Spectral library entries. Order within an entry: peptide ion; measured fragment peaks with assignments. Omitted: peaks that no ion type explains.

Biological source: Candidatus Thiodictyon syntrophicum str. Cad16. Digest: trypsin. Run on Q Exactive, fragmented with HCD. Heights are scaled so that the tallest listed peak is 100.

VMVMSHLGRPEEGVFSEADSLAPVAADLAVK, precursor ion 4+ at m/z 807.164
```text
[130.086, 2] "y1-NH3"
[147.112, 3] "y1"
[169.097, 2] "int(AP)"
[169.133, 19] "int(PV-CO)"
[185.128, 2] "int(LA)"
[197.128, 6] "int(PV)"
[201.123, 3] "int(SL)"
[203.121, 5] "a2"
[217.082, 2] "int(SE)"
[231.116, 3] "b2"
[274.103, 3] "int(ADS)"
[339.201, 3] "int(APVA)"
[403.146, 3] "int(SEAD)"
[430.303, 6] "y4"
[442.266, 32] "y9^2+"
[454.230, 14] "int(PVAAD)"
[477.786, 3] "y10^2+"
[545.329, 3] "y5"
[616.364, 5] "y6"
[687.404, 24] "y7"
[712.345, 4] "b13^2+"
[761.879, 6] "b14^2+"
[786.471, 4] "y8"
[798.398, 3] "b7"
[835.416, 16] "b15^2+"
[869.927, 4] "b16-H2O^2+"
[878.931, 3] "b16^2+"
[883.525, 100] "y9"
[934.447, 5] "b17-H2O^2+"
[934.945, 13] "b17-NH3^2+"
[943.454, 25] "b17^2+"
[954.563, 19] "y10"
[978.973, 6] "b18^2+"
[1011.518, 4] "b9"
[1036.485, 17] "b19^2+"
[1036.990, 24] "b19^2+ 13C"
[1070.998, 30] "b20-H2O^2+"
[1079.992, 11] "b20^2+"
[1172.065, 6] "b22^2+"
```
Confidence in the match: 0.99

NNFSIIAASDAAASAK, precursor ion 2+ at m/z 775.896
```text
[120.081, 23] "immonium F"
[129.102, 8] "y1-H2O"
[212.067, 18] "b2-NH3"
[229.093, 100] "b2"
[230.115, 8] "int(AAS)"
[305.182, 15] "y3"
[359.135, 14] "b3-NH3"
[376.162, 47] "b3"
[445.182, 42] "b4-H2O"
[518.293, 18] "y6"
[558.270, 15] "b5-H2O"
[720.350, 21] "y8"
[791.391, 47] "y9"
[862.423, 74] "y10"
[975.511, 97] "y11"
[1175.636, 33] "y13"
```
Confidence in the match: 0.99

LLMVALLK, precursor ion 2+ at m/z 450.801
```text
[129.102, 5] "y1-H2O"
[147.113, 8] "y1"
[199.180, 100] "a2"
[203.121, 5] "int(MV-CO)"
[227.175, 26] "b2"
[231.115, 9] "int(MV)"
[260.196, 20] "y2"
[284.197, 9] "int(VAL)"
[302.153, 47] "int(MVA)"
[344.199, 7] "int(LMV)"
[373.280, 8] "y3"
[415.237, 26] "int(LMVA)"
[444.316, 18] "y4"
[543.386, 31] "y5"
[674.426, 73] "y6"
[787.511, 23] "y7"
```
Confidence in the match: 0.99

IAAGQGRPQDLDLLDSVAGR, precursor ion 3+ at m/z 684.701
```text
[143.082, 4] "int(AA)"
[157.133, 35] "a2"
[175.119, 4] "y1"
[185.128, 53] "b2"
[232.140, 5] "y2"
[238.155, 4] "b3-H2O"
[256.166, 6] "b3"
[341.146, 7] "int(PQD)"
[489.279, 59] "y5"
[497.757, 5] "b10^2+"
[604.304, 50] "y6"
[611.814, 10] "b12^2+"
[717.391, 32] "y7"
[806.424, 27] "y15^2+"
[830.471, 22] "y8"
[898.965, 37] "y17^2+"
[934.486, 100] "y18^2+"
[945.501, 8] "y9"
[970.005, 32] "y19^2+"
[970.504, 51] "y19^2+ 13C"
[1058.588, 6] "y10"
[1222.621, 16] "b12"
[1398.733, 6] "y13"
```
Confidence in the match: 0.99